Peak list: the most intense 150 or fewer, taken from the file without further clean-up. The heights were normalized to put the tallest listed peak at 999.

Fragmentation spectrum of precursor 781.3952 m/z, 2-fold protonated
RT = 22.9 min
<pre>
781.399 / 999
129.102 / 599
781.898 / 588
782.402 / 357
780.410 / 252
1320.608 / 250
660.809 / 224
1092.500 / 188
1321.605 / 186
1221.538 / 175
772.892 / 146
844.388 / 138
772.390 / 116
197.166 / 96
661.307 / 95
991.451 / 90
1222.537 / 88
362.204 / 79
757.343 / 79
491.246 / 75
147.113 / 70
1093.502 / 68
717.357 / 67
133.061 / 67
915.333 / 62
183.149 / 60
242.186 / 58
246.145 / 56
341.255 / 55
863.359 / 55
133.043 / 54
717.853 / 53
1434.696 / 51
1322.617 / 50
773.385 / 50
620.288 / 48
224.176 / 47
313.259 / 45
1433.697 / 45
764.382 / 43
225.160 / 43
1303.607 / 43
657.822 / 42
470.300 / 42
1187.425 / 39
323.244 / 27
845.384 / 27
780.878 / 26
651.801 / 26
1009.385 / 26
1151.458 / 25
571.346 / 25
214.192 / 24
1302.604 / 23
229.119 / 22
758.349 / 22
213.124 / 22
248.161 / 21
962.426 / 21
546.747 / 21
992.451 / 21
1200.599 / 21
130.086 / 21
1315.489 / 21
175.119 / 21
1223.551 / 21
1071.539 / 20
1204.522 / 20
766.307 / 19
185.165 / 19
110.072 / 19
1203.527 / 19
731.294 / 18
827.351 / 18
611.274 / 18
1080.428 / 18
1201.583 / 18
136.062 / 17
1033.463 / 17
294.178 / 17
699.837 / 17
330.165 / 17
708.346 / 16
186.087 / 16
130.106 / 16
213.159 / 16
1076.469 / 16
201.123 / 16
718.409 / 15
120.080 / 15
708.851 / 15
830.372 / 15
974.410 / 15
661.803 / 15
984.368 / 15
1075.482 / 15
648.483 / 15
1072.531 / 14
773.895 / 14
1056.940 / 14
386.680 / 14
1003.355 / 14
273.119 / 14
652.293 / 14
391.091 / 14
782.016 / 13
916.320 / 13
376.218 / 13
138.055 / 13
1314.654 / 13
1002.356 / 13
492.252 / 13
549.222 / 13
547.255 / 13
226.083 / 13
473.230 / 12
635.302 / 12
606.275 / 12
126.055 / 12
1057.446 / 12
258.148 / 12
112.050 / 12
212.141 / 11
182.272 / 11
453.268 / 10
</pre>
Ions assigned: y1 147.11 | y2 248.16 | y3 362.20 | y4 491.25 | y5 620.29 | y6 757.34 | y7 844.39 | y8 991.45 | y9 1092.50 | y9++ 546.75 | y10 1221.54 | y10++ 611.27 | y11 1320.61 | y11++ 660.81 | y12 1433.70 | y12++ 717.36 | b2 242.19 | b3 341.26 | b4 470.30 | b5 571.35 | b6 718.41 | b9 1071.54 | b10 1200.60 | b11++ 657.82 | b12++ 708.35 | y1-H2O 129.10 | y1-NH3 130.09 | y4-H2O 473.23 | y7-NH3 827.35 | y8-NH3 974.41 | y9-NH3 1075.48 | y10-H2O 1203.53 | y10-NH3 1204.52 | y11-H2O 1302.60 | y11-H2O++ 651.80 | y11-NH3++ 652.29 | b2-H2O 224.18 | b2-NH3 225.16 | b3-H2O 323.24 | b4-NH3 453.27 | b12-NH3++ 699.84 | a2 214.19 | a3 313.26 | p-H2O++ 772.39 | p-NH3++ 772.89 | p++ 781.40 | internal-IV-CO 185.17 | internal-VE-CO 201.12 | internal-IV 213.16 | internal-VE 229.12 | internal-VET 330.17 | immonium H 110.07 | immonium F 120.08 | y1-H2O isotope 130.11 | y4 isotope 492.25 | y11++ isotope 661.31 | y11++ 2nd isotope 661.80 | b12++ isotope 708.85 | y12++ isotope 717.85 | y6 isotope 758.35 | p++ isotope 781.90 | p++ 2nd isotope 782.40 | y7 isotope 845.38 | y8 isotope 992.45 | y9 isotope 1093.50 | y10 isotope 1222.54 | y10 2nd isotope 1223.55 | y11 isotope 1321.61 | y11 2nd isotope 1322.62 | y12 isotope 1434.70
Suggested sequence: KIVETFSHEENTK (almost certain)
Chemical formula: C68H108N18O24
Calculated monoisotopic mass: 1560.7784 Da
Precursor error: -1.6 ppm
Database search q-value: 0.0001
Protein match: NADH oxidase (GL50803_0033769, A0A644EYY1)
Position in protein: 139-151
Organism: Giardia intestinalis
Observed mass: 1560.776 Da

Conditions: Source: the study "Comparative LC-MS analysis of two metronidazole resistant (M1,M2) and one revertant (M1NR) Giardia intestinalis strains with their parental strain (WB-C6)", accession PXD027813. Derived from Giardia lamblia ATCC 50803. The sample: material: trophozoite cells; medium: TYI-S-33; strain: WB-C6; genotype: parental, metronidazole sensitive. Proteins were subjected to digestion with trypsin. Fragment spectra were generated by HCD and measured on Q Exactive Plus.